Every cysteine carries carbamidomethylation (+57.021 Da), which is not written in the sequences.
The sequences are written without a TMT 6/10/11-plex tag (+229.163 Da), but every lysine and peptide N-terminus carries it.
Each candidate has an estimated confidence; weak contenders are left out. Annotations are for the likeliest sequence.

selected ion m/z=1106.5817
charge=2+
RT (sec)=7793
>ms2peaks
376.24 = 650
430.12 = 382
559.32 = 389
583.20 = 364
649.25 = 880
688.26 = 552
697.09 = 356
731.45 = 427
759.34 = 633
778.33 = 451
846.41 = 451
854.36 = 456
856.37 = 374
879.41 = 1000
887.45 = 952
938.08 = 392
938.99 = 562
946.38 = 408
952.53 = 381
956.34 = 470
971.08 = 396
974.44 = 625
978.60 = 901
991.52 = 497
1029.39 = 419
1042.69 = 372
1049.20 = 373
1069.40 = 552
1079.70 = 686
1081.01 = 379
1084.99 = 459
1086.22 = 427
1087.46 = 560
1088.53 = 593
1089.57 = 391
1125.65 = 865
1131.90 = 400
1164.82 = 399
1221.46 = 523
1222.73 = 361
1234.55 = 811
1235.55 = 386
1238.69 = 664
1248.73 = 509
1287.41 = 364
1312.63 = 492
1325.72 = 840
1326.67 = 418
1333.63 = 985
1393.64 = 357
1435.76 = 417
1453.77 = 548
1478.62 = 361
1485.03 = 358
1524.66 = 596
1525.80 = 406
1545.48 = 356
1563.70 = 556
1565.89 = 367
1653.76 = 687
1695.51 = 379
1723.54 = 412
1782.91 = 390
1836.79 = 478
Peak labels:
- 376.24: y1
- 649.25: y3
- 778.33: y4
- 879.41: y5
- 978.60: y6
- 1125.65: y7
- 1238.69: y8
- 1325.72: y9
- 1453.77: y10
- 1524.66: y11
- 1653.76: y12
- 1782.91: y13
- 430.12: b2
- 559.32: b3
- 688.26: b4
- 759.34: b5
- 887.45: b6
- 974.44: b7
- 1087.46: b8
- 1234.55: b9
- 1333.63: b10
- 1563.70: b12
- 1836.79: b14
- 1235.55: b9 iso1
- 1326.67: y9 iso1
- 1525.80: y11 iso1
Candidates:
1) AEEEAQSLFVTECIK 99%
Modified residues: only the fixed ones; Elemental formula: C91[13C]8H160N20[15N]2O32S; Monoisotopic mass: 2211.1499 Da; Precursor error: -0.5 ppm; Bonds covered: 12 of 14; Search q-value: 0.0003; From protein: Dedicator of cytokinesis protein 9 (DOCK9, Q9BZ29); Location: 101-115; Precursor neutral mass: 2211.149 Da

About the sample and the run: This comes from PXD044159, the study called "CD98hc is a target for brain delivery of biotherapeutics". Organism of origin: Homo sapiens. Digestion of the proteins employed trypsin. Measured on Orbitrap Fusion (CID). Fragment tolerance: 0.5 m/z.